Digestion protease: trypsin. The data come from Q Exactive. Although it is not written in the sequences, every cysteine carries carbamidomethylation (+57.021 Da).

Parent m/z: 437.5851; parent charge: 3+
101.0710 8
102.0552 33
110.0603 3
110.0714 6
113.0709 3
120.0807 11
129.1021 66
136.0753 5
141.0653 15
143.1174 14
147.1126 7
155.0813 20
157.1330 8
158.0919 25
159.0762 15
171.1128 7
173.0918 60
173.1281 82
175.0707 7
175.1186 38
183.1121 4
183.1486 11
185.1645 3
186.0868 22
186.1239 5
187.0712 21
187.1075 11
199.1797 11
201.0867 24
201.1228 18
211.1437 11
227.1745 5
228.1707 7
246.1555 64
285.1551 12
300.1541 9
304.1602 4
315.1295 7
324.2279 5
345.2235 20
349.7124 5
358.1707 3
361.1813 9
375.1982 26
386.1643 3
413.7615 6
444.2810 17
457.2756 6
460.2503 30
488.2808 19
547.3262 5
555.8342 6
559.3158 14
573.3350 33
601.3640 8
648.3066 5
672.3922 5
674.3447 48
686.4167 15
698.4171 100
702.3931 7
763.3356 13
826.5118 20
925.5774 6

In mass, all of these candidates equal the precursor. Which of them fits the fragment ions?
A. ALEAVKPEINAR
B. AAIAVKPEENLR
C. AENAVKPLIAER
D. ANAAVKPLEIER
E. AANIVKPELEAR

Answer: C

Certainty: 99%
Interpreted peaks: immonium E (102.0552) | y1-NH3+ (158.0919) | a2+ (173.0918) | y1+ (175.1186) | b2+ (201.0867) | internal-NAV (285.1551) | y2+ (304.1602) | b3+ (315.1295) | internal-PLI (324.2279) | y6++ (349.7124) | y3-NH3+ (358.1707) | y3+ (375.1982) | b4+ (386.1643) | y7++ (413.7615) | y4+ (488.2808) | y10-NH3++ (547.3262) | y10++ (555.8342) | y5+ (601.3640) | y6+ (698.4171) | y7+ (826.5118) | y8+ (925.5774)